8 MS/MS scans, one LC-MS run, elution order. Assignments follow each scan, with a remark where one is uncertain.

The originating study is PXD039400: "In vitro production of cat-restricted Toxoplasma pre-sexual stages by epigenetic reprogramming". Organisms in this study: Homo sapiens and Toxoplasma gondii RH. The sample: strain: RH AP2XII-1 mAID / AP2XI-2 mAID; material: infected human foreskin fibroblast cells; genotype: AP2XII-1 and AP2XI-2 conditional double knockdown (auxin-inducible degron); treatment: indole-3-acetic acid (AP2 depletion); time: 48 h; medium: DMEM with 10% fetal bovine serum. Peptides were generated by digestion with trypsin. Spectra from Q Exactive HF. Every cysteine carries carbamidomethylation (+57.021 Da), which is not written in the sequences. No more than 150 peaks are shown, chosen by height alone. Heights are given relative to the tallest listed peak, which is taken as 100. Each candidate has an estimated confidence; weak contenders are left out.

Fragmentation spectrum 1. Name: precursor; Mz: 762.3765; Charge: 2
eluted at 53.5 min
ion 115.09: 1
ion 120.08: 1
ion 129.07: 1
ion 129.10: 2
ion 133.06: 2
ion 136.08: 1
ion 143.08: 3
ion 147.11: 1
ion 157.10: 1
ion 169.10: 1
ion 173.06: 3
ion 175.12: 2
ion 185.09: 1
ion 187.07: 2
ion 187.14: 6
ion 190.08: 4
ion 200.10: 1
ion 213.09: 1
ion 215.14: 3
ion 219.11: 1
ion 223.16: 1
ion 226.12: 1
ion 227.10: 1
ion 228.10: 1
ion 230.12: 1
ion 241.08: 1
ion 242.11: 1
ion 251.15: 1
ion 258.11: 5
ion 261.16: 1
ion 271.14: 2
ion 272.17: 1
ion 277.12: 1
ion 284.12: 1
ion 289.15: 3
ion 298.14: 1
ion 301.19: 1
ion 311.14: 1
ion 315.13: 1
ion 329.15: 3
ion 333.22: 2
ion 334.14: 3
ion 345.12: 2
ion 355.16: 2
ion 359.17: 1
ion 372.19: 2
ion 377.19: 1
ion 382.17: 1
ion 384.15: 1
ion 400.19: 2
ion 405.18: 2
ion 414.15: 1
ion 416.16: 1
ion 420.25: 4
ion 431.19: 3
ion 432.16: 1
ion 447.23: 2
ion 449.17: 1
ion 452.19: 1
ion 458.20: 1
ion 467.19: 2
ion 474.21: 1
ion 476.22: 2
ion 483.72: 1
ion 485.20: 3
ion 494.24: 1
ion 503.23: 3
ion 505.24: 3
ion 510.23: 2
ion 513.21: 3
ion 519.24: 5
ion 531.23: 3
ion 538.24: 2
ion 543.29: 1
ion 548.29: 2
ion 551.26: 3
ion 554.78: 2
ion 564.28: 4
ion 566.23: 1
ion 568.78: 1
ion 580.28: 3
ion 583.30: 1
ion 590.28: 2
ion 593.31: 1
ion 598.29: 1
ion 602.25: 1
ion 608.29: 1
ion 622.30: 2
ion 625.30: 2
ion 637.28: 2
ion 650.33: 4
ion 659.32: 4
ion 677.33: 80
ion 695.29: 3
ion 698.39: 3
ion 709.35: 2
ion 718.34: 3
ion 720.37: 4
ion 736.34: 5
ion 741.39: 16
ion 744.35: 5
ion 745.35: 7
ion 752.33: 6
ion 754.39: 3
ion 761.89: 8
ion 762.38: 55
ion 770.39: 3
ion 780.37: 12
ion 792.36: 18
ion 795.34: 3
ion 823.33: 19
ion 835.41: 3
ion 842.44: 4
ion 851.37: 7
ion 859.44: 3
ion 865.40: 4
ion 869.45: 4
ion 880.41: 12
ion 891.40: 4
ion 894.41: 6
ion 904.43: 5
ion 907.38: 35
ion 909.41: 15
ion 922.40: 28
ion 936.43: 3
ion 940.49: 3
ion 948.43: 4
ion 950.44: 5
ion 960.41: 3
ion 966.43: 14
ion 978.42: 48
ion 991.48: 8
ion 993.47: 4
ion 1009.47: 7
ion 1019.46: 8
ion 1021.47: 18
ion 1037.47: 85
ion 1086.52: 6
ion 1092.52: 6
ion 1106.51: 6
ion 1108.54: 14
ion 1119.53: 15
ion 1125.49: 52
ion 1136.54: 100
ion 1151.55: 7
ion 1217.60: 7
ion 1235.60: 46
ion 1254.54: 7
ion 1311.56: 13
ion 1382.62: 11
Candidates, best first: {"TIADNAGHEGAVVVGN": "confident"}
Calculated monoisotopic mass: 1522.7376 Da | Cleavages seen: 9 of 15 | Protein match: Heat shock protein 60 (BN1205_004250, B9PPQ1) | Organism: Toxoplasma gondii | Measured neutral mass: 1522.738 Da | Residues whose order the peaks leave open: T1-I2, A3-H8
Fragment annotation: 133.06 is y1, 173.06 is y2-NH3, 187.14 is a2, 190.08 is y2, 215.14 is b2, 258.11 is int EGA, 271.14 is y3-H2O, 289.15 is y3, 382.17 is b8-NH3(2+), 483.72 is b10(2+), 510.23 is b11-H2O(2+), 568.78 is b12(2+), 625.30 is b7-H2O, 659.32 is b14-NH3(2+), 762.38 is precursor(2+), 780.37 is b8, 891.40 is b9-H2O, 909.41 is b9, 966.43 is b10, 1009.47 is a11, 1019.46 is b11-H2O, 1037.47 is b11, 1108.54 is a12, 1136.54 is b12, 1217.60 is b13-H2O, 1235.60 is b13

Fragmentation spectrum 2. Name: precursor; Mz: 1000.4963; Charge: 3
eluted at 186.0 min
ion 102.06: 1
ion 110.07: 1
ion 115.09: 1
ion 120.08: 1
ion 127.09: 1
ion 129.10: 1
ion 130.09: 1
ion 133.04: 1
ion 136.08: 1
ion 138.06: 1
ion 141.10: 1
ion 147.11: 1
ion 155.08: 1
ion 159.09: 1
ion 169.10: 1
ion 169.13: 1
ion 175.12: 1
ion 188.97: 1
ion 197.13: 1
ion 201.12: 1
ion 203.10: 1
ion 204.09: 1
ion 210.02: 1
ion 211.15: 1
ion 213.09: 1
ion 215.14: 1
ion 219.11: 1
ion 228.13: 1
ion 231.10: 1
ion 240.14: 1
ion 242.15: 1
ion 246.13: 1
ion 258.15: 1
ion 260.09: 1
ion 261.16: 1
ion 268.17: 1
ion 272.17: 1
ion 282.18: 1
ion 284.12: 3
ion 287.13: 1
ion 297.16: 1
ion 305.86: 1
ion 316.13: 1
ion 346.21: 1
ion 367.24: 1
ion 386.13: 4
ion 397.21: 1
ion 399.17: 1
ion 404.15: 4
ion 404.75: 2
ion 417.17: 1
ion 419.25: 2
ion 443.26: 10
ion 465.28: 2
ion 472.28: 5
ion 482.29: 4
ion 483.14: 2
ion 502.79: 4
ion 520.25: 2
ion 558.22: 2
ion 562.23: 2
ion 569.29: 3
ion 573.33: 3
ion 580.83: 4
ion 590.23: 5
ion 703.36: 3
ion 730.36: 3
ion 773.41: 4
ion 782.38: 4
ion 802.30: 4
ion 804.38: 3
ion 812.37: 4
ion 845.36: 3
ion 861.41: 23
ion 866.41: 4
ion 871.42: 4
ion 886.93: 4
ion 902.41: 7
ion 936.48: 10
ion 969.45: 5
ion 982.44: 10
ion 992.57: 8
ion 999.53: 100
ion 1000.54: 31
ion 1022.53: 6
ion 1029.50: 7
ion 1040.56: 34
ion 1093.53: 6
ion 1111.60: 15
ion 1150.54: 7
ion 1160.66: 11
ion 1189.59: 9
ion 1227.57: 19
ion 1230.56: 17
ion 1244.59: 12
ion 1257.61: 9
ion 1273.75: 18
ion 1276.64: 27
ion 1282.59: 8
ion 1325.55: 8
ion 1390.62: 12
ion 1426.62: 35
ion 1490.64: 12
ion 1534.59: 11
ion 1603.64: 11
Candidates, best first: {"GVPLRPVLCPALFYDCTHDNETPAQK with an M+1 precursor": "leaning"}
Measured neutral mass: 2998.467 Da (M+1 peak)
Fragment annotation: 102.06 is imm E, 110.07 is imm H, 120.08 is imm F, 129.10 is a2, 130.09 is y1-NH3, 133.04 is imm C(cam), 136.08 is imm Y, 147.11 is y1, 258.15 is y2-NH3, 346.21 is y3, 443.26 is y4, 520.25 is y9(2+), 580.83 is b11(2+), 992.57 is b9, 1160.66 is b11, 1273.75 is b12

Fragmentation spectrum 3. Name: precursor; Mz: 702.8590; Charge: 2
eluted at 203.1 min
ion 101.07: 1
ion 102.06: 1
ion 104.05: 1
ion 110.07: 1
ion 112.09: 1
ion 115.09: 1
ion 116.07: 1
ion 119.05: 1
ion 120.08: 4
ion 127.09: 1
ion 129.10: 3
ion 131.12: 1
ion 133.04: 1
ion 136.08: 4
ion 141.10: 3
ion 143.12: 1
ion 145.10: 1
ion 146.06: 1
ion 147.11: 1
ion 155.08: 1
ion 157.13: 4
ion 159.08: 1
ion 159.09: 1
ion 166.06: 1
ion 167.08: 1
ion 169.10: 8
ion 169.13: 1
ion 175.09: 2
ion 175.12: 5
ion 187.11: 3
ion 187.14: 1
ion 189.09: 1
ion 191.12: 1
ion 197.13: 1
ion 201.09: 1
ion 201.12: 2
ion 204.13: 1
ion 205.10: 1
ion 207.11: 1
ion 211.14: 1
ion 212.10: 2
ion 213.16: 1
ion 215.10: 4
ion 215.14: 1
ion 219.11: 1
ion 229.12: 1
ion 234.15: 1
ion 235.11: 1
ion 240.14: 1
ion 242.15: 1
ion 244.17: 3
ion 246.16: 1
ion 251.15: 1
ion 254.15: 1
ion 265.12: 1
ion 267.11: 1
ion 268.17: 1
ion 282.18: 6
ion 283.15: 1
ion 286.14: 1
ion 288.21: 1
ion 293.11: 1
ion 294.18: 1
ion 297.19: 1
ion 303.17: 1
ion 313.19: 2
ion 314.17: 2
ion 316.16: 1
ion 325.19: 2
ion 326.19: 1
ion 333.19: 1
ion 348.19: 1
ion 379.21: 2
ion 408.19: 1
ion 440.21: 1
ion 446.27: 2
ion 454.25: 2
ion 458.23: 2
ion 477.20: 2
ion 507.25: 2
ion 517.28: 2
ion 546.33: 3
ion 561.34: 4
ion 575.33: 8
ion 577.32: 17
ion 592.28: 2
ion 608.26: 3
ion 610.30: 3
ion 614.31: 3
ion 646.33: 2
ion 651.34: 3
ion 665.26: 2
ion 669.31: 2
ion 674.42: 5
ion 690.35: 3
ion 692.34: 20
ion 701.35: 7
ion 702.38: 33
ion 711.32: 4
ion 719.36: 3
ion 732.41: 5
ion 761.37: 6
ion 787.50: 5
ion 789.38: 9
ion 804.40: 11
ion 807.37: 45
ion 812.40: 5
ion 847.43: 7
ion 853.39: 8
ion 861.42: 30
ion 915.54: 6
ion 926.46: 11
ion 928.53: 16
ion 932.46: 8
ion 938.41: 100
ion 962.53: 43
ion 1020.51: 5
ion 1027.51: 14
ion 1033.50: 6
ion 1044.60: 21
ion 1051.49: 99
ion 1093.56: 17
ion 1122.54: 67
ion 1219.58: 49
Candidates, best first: {"AIPAIMDDMLGTR with an M+1 precursor": "confident"}
Calculated monoisotopic mass: 1402.6949 Da | Cleavages seen: 10 of 12 | Measured neutral mass: 1403.703 Da (M+1 peak) | Residues whose order the peaks leave open: A1-I2, G11-T12
Fragment annotation: 104.05 is imm M, 112.09 is imm R-NH3, 141.10 is int PA-CO, 157.13 is a2, 159.08 is int GT, 169.10 is int PA, 175.12 is y1, 211.14 is int IP, 282.18 is b3, 316.16 is y3-NH3, 333.19 is y3, 446.27 is y4, 577.32 is y5, 610.30 is y11(2+), 692.34 is y6, 807.37 is y7, 938.41 is y8, 1051.49 is y9, 1122.54 is y10, 1219.58 is y11

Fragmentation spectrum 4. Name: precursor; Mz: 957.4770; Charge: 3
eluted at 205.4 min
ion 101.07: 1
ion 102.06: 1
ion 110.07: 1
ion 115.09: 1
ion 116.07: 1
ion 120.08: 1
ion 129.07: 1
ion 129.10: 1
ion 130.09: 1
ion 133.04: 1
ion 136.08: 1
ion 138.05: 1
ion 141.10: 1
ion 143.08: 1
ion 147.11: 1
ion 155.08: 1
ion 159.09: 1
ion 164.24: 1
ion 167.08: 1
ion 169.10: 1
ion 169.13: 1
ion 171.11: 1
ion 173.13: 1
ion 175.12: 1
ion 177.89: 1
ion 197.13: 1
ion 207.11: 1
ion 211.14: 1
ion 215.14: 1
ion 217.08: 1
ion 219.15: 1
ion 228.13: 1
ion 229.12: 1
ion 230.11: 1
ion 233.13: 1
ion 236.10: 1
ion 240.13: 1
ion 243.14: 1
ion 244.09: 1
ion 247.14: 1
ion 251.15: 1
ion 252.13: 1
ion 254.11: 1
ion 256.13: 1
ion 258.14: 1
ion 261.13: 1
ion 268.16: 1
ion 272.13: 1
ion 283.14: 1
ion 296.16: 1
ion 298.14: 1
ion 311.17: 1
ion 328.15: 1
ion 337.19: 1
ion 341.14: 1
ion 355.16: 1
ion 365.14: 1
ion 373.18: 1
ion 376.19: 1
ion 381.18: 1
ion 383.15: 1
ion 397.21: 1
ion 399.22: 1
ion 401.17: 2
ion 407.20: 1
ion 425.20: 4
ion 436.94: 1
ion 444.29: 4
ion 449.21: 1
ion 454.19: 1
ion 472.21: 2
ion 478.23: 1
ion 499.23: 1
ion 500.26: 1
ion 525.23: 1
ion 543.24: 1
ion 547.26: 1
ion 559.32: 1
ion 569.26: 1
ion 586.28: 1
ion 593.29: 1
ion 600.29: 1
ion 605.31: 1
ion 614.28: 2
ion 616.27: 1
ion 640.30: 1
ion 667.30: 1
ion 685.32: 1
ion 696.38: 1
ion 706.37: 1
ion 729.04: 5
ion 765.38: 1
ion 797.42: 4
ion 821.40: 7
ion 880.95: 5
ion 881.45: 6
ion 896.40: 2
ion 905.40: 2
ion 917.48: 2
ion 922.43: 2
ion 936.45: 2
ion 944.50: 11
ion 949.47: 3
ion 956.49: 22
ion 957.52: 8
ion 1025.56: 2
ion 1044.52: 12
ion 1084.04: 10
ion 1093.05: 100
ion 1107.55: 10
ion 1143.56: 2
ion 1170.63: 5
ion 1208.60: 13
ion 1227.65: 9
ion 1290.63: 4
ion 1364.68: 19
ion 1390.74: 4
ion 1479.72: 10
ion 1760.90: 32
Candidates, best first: {"AAAPSSEAPPTEPALDGVTYFTHDGVLR with an M+1 precursor": "fairly confident"}
Calculated monoisotopic mass: 2868.3930 Da | Cleavages seen: 16 of 27 | Measured neutral mass: 2869.409 Da (M+1 peak) | Residues whose order the peaks leave open: A3-P4, S5-E7, P10-E12, P13-L15, G17-V18, G25-L27
Fragment annotation: 102.06 is imm E, 110.07 is imm H, 115.09 is a2, 120.08 is imm F, 136.08 is imm Y, 141.10 is int AP-CO, 143.08 is b2, 169.10 is int AP, 175.12 is y1, 217.08 is int SE, 229.12 is int LD, 240.13 is int AAP, 254.11 is int PSS-H2O, 258.14 is int GVT, 272.13 is int PSS, 296.16 is int PPT, 298.14 is int EAP, 311.17 is b4, 328.15 is int PTE, 397.21 is int PALD, 399.22 is y7(2+), 401.17 is int PSSE, 425.20 is int PPTE, 444.29 is y4, 472.21 is int PSSEA, 559.32 is y5, 569.26 is int PSSEAP, 586.28 is a7, 614.28 is b7, 667.30 is b8-H2O, 685.32 is b8, 696.38 is y6, 797.42 is y7, 880.95 is y16(2+), 881.45 is y16(2+) 13C, 944.50 is y8, 1044.52 is y19(2+), 1084.04 is y20-H2O(2+), 1093.05 is y20(2+), 1107.55 is y9, 1208.60 is y10, 1364.68 is y12, 1479.72 is y13, 1760.90 is y16

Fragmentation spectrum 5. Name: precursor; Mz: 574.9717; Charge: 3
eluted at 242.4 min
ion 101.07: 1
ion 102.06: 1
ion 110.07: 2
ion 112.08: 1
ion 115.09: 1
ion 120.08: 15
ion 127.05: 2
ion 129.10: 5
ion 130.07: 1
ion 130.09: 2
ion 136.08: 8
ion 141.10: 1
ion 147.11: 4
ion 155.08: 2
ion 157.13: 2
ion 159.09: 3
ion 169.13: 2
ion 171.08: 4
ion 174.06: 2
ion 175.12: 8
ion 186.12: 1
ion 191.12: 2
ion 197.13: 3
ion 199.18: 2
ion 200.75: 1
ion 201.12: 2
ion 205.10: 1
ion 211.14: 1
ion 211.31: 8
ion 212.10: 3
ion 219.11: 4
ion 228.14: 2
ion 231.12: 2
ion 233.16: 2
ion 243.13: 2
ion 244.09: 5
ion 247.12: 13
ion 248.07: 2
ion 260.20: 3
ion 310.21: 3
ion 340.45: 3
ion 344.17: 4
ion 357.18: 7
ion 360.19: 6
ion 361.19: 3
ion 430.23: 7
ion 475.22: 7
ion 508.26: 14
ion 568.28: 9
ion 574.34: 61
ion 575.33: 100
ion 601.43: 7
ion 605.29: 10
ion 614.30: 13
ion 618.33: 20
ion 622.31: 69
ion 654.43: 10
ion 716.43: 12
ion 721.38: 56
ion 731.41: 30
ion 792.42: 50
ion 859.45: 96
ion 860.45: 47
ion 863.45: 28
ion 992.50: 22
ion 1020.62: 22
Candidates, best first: {"KFVN[Deamidated]GALEAAVNFWR": "fairly confident"}
Calculated monoisotopic mass: 1721.8889 Da | Cleavages seen: 8 of 14 | Protein match: Glucosephosphate-mutase GPM2 (BN1205_009980, B9PVD0) | Organism: Toxoplasma gondii | Measured neutral mass: 1721.893 Da | Residues whose order the peaks leave open: K1-A6, F13-W14
Fragment annotation: 102.06 is imm E, 120.08 is imm F, 159.09 is imm W, 175.12 is y1, 243.13 is int LE, 244.09 is int N[Deamidated]GA, 344.17 is y2-NH3, 357.18 is int N[Deamidated]GAL, 361.19 is y5(2+), 508.26 is y3, 605.29 is y4-NH3, 618.33 is b6, 622.31 is y4, 721.38 is y5, 731.41 is b7, 792.42 is y6, 863.45 is y7, 992.50 is y8

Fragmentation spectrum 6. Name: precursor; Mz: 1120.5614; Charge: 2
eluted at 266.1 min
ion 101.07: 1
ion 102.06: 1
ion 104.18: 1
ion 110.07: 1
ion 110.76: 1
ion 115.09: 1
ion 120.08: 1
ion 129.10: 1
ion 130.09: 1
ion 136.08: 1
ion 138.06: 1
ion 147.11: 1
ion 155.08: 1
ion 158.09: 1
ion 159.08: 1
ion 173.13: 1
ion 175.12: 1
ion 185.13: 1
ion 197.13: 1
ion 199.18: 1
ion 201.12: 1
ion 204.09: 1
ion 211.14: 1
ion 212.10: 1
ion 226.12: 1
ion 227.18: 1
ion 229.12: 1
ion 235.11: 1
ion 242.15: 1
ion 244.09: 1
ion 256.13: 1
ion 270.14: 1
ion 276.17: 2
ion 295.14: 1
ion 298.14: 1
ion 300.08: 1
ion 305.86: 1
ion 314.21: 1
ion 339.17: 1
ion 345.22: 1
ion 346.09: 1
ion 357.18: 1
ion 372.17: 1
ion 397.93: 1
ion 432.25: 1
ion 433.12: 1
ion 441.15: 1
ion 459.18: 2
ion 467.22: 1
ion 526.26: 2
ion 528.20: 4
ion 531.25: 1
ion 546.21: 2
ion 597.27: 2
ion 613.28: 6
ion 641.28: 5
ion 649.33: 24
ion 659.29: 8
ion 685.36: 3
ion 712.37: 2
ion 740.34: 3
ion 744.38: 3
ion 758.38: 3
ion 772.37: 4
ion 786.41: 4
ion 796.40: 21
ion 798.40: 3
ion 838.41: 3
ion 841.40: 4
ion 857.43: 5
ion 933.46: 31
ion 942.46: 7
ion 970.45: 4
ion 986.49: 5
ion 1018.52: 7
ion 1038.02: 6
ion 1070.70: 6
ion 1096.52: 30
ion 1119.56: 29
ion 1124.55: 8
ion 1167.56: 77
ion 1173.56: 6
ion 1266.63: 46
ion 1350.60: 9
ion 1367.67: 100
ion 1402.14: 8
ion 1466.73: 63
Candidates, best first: {"LLDDDSLVTVAYHFPFETR with an M+2 precursor": "confident"}
Calculated monoisotopic mass: 2237.1004 Da | Cleavages seen: 12 of 18 | Protein match: Tsp1 domain TSP12 (Precursor),related protein (BN1205_109500, V5BDH0) | Organism: Toxoplasma gondii | Measured neutral mass: 2239.108 Da (M+2 peak) | Residues whose order the peaks leave open: D3-S6, P15-E17
Fragment annotation: 102.06 is imm E, 110.07 is imm H, 120.08 is imm F, 136.08 is imm Y, 158.09 is y1-NH3, 173.13 is int SL-CO, 175.12 is y1, 199.18 is a2, 201.12 is int SL, 227.18 is b2, 229.12 is int LD, 235.11 is int AY, 276.17 is y2, 314.21 is a3, 346.09 is int DDD, 433.12 is int DDDS, 641.28 is b6-H2O, 649.33 is y5, 659.29 is b6, 744.38 is a7, 772.37 is b7, 796.40 is y6, 933.46 is y7, 1096.52 is y8, 1119.56 is precursor(2+), 1167.56 is y9, 1266.63 is y10, 1367.67 is y11, 1466.73 is y12

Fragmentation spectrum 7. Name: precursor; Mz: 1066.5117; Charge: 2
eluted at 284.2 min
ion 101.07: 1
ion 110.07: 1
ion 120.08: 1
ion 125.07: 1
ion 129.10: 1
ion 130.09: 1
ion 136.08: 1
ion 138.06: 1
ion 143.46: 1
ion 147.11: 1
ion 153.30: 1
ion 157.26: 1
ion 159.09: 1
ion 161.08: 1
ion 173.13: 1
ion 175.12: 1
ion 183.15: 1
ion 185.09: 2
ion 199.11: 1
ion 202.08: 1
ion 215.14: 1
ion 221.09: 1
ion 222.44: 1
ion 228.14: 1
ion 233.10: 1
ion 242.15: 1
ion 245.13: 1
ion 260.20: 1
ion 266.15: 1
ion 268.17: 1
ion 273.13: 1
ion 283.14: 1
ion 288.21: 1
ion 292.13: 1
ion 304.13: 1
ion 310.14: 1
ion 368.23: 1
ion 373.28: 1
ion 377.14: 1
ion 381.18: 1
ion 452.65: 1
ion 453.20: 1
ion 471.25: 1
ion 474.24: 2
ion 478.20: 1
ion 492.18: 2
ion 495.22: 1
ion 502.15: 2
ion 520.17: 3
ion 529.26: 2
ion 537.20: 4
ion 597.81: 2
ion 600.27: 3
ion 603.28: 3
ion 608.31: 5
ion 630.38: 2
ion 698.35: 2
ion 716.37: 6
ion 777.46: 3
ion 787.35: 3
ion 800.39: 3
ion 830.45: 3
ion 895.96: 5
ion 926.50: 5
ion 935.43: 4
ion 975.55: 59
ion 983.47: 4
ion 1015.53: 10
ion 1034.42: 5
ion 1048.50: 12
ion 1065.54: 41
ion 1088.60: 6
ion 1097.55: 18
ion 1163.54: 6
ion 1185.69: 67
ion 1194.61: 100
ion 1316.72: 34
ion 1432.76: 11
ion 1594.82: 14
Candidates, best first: {"YGSNDYDMPIPTFQELLK with an M+1 precursor": "fairly confident"}
Calculated monoisotopic mass: 2129.9980 Da | Cleavages seen: 10 of 17 | Protein match: Cation-transporting ATPase, putative (BN1205_009870, B9QI36) | Organism: Toxoplasma gondii | Measured neutral mass: 2131.009 Da (M+1 peak) | Residues whose order the peaks leave open: Y1-G2, S3-D5, Y6-D7, P9-I10, P11-T12, Q14-E15
Fragment annotation: 101.07 is imm Q, 120.08 is imm F, 129.10 is y1-H2O, 130.09 is y1-NH3, 136.08 is imm Y, 147.11 is y1, 199.11 is int PT, 202.08 is int SN, 221.09 is b2, 260.20 is y2, 373.28 is y3, 474.24 is int PTFQ, 520.17 is b5-NH3, 537.20 is b5, 603.28 is int PTFQE, 630.38 is y5, 716.37 is int PTFQEL, 777.46 is y6, 975.55 is y8, 1185.69 is y10, 1316.72 is y11, 1594.82 is y13

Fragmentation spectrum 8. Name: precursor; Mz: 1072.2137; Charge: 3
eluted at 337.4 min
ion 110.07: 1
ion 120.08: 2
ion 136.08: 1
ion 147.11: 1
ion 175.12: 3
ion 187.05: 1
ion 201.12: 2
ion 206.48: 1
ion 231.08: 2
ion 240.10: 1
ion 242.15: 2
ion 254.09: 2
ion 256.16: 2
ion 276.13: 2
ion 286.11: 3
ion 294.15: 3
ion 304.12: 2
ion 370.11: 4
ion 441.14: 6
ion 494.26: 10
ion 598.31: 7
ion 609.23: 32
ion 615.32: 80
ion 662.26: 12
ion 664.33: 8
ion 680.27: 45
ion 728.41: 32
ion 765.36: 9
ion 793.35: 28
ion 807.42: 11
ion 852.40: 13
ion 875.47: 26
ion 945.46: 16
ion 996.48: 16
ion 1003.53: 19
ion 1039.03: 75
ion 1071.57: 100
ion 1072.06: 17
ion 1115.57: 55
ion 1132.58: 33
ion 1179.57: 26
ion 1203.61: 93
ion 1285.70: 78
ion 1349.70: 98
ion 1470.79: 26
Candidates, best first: {"TDSLSSVSPEHLQLFQQLAEQFLPSQQR with an M+1 precursor": "fairly confident"}
Calculated monoisotopic mass: 3212.6102 Da | Cleavages seen: 7 of 27 | Protein match: AP2 domain transcription factor AP2VIIa-4 (BN1205_045690, V4ZCZ6) | Organism: Toxoplasma gondii | Measured neutral mass: 3213.619 Da (M+1 peak) | Residues whose order the peaks leave open: T1-L18, P24-Q27
Fragment annotation: 110.07 is imm H, 120.08 is imm F, 175.12 is y1, 286.11 is b3-H2O, 615.32 is y5, 728.41 is y6, 875.47 is y7, 1003.53 is y8, 1132.58 is y9, 1203.61 is y10